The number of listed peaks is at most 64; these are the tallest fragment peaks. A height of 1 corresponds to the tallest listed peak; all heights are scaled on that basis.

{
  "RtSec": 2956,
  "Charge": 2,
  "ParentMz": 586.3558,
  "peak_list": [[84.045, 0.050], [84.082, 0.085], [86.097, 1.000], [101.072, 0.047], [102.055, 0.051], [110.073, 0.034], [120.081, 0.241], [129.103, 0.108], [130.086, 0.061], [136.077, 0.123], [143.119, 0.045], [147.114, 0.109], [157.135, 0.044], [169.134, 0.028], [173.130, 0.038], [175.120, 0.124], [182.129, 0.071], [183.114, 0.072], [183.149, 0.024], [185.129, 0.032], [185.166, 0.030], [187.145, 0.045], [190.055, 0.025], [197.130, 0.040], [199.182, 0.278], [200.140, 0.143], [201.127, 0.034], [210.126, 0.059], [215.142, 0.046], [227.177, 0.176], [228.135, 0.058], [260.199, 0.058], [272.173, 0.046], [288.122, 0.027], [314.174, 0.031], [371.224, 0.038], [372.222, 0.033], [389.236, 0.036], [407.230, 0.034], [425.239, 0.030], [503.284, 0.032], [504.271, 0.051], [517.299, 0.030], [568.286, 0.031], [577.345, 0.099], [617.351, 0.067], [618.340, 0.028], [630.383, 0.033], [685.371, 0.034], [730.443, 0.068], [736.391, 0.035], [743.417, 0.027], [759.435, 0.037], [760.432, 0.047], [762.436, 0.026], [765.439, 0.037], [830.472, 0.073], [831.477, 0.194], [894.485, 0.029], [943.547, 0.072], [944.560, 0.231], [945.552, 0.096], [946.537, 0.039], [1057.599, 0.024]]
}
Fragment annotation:
147.114: y1
260.199: y2
389.236: y3
504.271: y4
617.351: y5
730.443: y6
831.477: y7
944.560: y8
228.135: b2
129.103: y1-18
130.086: y1-17
371.224: y3-18
210.126: b2-18
425.239: b4-17
765.439: b7-18
894.485: b8-18
101.072: a1
200.140: a2
577.345: prec-18^2
187.145: internal-IT-28
197.130: internal-IT-18
199.182: internal-LL-28
215.142: internal-IT
227.177: internal-LL
84.045: Imm-E-18
84.082: Imm-K-17
86.097: Imm-L/I
102.055: Imm-E
Top candidate: QVITLLN[Deamidated]ELK, near certain
Monoisotopic mass: 1170.6860 Da; Precursor mass error: +9.4 ppm; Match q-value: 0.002; Taxon: Homo sapiens; Measured neutral mass: 1170.697 Da; Residues the ladder does not order: Q1-V2

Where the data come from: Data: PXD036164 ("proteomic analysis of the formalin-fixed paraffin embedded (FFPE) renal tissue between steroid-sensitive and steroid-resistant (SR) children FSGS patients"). This one is from Homo sapiens. Sample details: material: kidney biopsy, formalin-fixed paraffin-embedded; clinical group: focal segmental glomerulosclerosis (children). The digestion used trypsin. Instrument used: Q Exactive HF. Fragmentation used: HCD.